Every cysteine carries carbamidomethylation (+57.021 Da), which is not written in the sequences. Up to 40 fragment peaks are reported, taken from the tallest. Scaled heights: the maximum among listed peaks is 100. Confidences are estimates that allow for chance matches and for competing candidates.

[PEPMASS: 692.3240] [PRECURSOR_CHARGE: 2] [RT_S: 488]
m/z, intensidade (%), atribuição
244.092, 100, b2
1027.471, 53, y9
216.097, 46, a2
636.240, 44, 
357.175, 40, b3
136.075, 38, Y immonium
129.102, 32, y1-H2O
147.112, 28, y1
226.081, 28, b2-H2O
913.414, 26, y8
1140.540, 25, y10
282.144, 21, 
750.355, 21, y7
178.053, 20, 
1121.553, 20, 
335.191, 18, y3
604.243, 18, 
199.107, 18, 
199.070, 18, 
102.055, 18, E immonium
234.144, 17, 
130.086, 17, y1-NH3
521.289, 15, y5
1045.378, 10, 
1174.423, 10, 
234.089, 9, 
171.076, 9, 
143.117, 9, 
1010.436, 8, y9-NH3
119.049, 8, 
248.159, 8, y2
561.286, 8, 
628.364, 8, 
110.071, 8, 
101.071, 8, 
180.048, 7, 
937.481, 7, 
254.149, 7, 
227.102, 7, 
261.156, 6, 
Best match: NEINYNDSVSTK (confidence 0.99)
Chemical formula: C57H90N16O24
Calculated mass: 1382.6314 Da
Error: +1.5 ppm
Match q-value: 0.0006
Protein's organism: Dictyostelium discoideum
Neutral mass: 1382.633 Da

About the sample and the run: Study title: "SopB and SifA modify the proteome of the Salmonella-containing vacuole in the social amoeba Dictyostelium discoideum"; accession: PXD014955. Organisms in this study: Dictyostelium discoideum and Salmonella enterica subsp. enterica serovar Typhimurium str. 14028S. Proteolysis was carried out with trypsin. Spectra were acquired by HCD fragmentation; the instrument was Q Exactive.